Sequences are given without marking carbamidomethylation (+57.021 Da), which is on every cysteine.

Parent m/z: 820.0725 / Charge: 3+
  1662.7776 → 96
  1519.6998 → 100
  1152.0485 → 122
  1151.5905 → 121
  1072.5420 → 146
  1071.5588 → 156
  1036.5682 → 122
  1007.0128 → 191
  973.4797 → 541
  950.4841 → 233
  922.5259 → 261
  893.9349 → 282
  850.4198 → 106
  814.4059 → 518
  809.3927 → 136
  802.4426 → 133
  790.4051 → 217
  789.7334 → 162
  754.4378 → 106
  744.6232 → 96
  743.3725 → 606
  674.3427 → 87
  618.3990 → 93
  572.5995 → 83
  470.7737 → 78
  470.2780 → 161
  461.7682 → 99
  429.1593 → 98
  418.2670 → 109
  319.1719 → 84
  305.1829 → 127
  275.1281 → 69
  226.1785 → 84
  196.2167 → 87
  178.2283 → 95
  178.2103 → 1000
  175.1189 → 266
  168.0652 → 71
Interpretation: CREILSVDCSANNPAQAQLRR
Probability correct: 0.90
Modifications: only the fixed ones
Molecular formula: C98H168N36O34S2
Error: -0.3 ppm
Species: Macaca mulatta
Explained peaks:
  743.37 y13 2+
  973.48 b8
  814.41 prec-NH3 3+
  893.93 y16 2+
  175.12 y1
  922.53 y8-NH3
  950.48 y17 2+
  1007.01 y18 2+
  470.28 y8 2+
  1036.57 y9-NH3
  850.42 y15 2+
  754.44 y6-NH3
  461.77 y8-NH3 2+
  429.16 b3-NH3

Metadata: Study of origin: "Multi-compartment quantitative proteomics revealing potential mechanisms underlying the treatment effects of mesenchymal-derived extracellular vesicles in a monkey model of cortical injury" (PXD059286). The biological material was derived from Macaca mulatta. The sample: material: depleted plasma; health: cortical injury of primary motor cortex; time: 14 days after injury (before second infusion). For digestion, trypsin was used. Which instrument and fragmentation? Orbitrap Fusion Lumos and HCD.